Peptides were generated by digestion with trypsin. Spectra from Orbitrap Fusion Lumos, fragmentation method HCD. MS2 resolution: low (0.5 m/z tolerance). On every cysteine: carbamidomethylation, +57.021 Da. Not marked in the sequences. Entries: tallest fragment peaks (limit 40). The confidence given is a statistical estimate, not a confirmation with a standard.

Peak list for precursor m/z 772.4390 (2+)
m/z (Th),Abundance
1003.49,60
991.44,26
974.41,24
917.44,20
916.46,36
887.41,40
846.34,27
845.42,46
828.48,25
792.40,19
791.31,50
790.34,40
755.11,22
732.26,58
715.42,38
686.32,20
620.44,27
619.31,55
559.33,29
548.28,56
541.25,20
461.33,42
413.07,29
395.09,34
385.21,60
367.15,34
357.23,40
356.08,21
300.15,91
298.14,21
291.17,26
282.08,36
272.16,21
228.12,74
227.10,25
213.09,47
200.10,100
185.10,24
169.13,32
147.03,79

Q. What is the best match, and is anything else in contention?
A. NIEPVYLNVLLEK, firm

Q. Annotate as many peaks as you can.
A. 200.10 = a2, 147.03 = y1, 228.12 = b2, 357.23 = b3, 715.42 = y6, 991.44 = y8, 828.48 = y7, 974.41 = y8-NH3